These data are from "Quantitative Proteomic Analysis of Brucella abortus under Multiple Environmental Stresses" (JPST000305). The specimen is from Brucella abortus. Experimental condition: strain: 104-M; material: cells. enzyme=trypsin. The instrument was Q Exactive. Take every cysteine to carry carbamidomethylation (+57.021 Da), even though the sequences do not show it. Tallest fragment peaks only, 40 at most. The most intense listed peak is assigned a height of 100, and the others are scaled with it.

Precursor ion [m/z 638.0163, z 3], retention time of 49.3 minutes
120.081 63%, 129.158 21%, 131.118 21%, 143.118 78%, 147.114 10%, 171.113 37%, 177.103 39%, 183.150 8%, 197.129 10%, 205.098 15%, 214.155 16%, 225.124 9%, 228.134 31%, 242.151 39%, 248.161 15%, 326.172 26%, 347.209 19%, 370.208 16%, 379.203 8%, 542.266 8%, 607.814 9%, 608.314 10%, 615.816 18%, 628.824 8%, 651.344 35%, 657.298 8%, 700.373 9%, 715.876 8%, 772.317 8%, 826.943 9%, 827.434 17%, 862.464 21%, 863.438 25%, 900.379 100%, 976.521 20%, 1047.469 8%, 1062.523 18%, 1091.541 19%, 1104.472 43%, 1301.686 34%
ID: IQQIGAPLDLYDRPANK [0.99]
Formula: C85H138N24O26 | Precursor error: +3.0 ppm | Cleavages seen: 8 of 16 | Protein match: Putative ATP-binding protein BruAb2_0487 (BruAb2_0487, Q578M5) | Residues: 212-228 | Neutral mass: 1911.027 Da
Fragment annotation: 147.114 y1, 700.373 y6, 863.438 y7, 976.521 y8, 1091.541 y9, 1301.686 y11, 651.344 y11++, 242.151 b2, 370.208 b3, 826.943 y15-H2O++, 827.434 y15-NH3++, 225.124 b2-NH3, 214.155 a2, 326.172 internal PLD